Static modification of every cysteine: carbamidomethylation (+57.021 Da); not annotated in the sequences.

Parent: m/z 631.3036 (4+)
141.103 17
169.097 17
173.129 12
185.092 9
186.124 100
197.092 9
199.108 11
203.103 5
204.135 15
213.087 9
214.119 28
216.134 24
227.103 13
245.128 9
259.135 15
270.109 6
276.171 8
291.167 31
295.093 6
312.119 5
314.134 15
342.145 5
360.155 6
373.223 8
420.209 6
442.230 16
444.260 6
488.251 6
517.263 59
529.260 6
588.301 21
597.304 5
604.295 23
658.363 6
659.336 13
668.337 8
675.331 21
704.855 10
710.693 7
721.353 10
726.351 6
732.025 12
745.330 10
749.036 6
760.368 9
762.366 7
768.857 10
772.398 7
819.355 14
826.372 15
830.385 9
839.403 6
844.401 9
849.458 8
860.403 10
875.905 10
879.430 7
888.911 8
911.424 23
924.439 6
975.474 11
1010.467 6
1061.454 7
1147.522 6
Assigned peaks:
* 204.135 = y(2)
* 291.167 = y(3)
* 420.209 = y(4)
* 517.263 = y(5)
* 259.135 = y(5)²⁺
* 604.295 = y(6)
* 675.331 = y(7)
* 860.403 = y(9)
* 768.857 = y(15)²⁺
* 826.372 = y(16)²⁺
* 875.905 = y(17)²⁺
* 911.424 = y(18)²⁺
* 975.474 = y(19)²⁺
* 732.025 = y(21)³⁺
* 214.119 = b(2)
* 772.398 = b(7)
* 924.439 = b(17)²⁺
* 879.430 = y(18)-CH4SO²⁺
* 197.092 = b(2)-NH3
* 312.119 = b(3)-NH3
* 186.124 = a(2)
* 185.092 = internal-SP
* 199.108 = internal-PE-CO
* 213.087 = internal-DP
* 216.134 = internal-SK
* 227.103 = internal-PE
* 245.128 = internal-PF
* 276.171 = internal-FK
* 314.134 = internal-SPE
* 360.155 = internal-DPF
* 373.223 = internal-PFK
* 442.230 = internal-PESK
* 444.260 = internal-PFKA
* 488.251 = internal-DPFK
Sequence: NVDPFKAVDTNRASM(ox)GQASPESKG
Conf.: 99%
Modifications: oxidation on M15
Chemical formula: C104H168N32O39S
Monoisotopic mass: 2521.1867 Da
Cleavages seen: 14 of 23
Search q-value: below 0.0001
Organism: Mus musculus
Measured neutral mass: 2521.185 Da

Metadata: MHC-II (I-Ab) complexes were immunoprecipitated with Y-3P antibody, acid-eluted and cleaned by SCX and C18 solid-phase extraction. Bacterial pellets were lysed in SDC and digested with Lys-C/trypsin. Nano-LC C18 reversed phase with positive-mode HCD DDA on a Q Exactive. Digestion enzyme: none used. Instrument for these spectra: Q Exactive.